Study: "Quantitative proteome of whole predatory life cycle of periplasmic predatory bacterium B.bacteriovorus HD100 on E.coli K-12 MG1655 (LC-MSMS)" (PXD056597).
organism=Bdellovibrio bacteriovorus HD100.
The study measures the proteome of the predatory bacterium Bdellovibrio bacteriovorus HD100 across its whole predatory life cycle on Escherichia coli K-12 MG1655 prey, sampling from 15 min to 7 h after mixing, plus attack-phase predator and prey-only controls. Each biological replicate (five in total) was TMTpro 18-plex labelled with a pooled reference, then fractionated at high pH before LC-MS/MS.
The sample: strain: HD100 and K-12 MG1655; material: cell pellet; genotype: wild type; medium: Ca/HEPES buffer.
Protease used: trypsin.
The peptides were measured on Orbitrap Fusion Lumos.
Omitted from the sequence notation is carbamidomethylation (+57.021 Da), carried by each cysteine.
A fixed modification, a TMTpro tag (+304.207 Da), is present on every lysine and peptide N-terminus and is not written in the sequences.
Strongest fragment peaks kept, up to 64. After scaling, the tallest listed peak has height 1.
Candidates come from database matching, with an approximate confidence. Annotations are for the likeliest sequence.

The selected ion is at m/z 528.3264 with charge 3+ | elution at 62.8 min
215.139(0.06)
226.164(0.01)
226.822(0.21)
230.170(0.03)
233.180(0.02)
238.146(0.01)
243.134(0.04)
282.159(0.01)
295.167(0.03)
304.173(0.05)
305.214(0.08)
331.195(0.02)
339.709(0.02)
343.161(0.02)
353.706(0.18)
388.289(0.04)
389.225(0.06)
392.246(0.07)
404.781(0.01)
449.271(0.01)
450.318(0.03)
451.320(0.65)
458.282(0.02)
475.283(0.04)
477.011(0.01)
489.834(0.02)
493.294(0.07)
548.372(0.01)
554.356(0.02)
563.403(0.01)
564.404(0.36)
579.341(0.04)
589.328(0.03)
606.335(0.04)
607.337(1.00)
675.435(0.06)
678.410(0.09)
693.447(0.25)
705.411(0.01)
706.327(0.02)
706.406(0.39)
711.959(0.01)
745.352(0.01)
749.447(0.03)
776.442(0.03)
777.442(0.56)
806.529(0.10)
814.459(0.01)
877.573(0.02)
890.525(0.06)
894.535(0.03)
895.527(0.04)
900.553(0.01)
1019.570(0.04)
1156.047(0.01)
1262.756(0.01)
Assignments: 215.139: internal-IE-CO, 226.164: y1++, 243.134: internal-IE, 305.214: whole tag, 392.246: b1, 451.320: y1, 475.283: b2-H2O, 493.294: b2, 564.404: y2, 579.341: a3, 589.328: b3-H2O, 607.337: b3, 675.435: y3-H2O, 678.410: a4, 693.447: y3, 706.406: b4, 749.447: a5, 777.442: b5, 806.529: y4, 877.573: y5, 890.525: b6, 1019.570: b7
Proposed sequence: STNVAIEIK
Certainty: 0.99
Mods: only the fixed ones | Chemical formula: C58[13C]14H125N13[15N]4O21 | Precursor mass error: -0.8 ppm | Cleavages seen: 8 of 8 | Organism: Bdellovibrio bacteriovorus | Residues whose order the peaks leave open: none